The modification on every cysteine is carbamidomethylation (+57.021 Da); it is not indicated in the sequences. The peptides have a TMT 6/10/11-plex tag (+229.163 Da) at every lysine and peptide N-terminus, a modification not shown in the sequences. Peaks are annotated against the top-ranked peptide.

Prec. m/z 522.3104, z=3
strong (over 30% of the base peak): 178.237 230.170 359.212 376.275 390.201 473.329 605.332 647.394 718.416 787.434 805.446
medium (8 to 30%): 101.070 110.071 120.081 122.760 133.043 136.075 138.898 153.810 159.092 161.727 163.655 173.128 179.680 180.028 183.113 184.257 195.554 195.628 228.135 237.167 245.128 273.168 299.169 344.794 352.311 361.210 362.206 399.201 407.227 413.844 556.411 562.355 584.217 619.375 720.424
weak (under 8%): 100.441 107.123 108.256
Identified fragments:
376.28  y(1)
473.33  y(2)
237.17  y(2)(2+)
647.39  y(4)
361.21  b(1)
605.33  b(3)
718.42  b(4)
805.45  b(5)
787.43  b(5)-H2O
120.08  immonium F
230.17  cleaved tag
Likeliest peptide: MPFLSISSPK (99%)
Mods: only the fixed ones
Molecular formula: C67[13C]8H123N13[15N]2O18S
Theoretical neutral mass: 1563.9100 Da
Precursor error: -0.4 ppm
Intensity explained: 42%
Bond coverage: 7 of 9
Source protein: AHNAK nucleoprotein (AHNAK, A0ABI8ARF9)
Position in protein: 3315-3324
Observed mass: 1563.909 Da
Order not fixed by the main ion series: P2-F3

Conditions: The sample analysed here came from Felis catus. The study profiles metabolic reprogramming in the kidneys of domestic cats with spontaneous chronic kidney disease, comparing healthy controls, early-stage (IRIS 1/2) and late-stage (IRIS 3/4) CKD. Renal cortex and medulla proteomes were measured with TMT 6-plex multiplexing, with pooled reference channels in every set, alongside serum metabolomics and tissue RNA-seq. Proteolysis: trypsin. For these measurements the instrument was Orbitrap Fusion Lumos.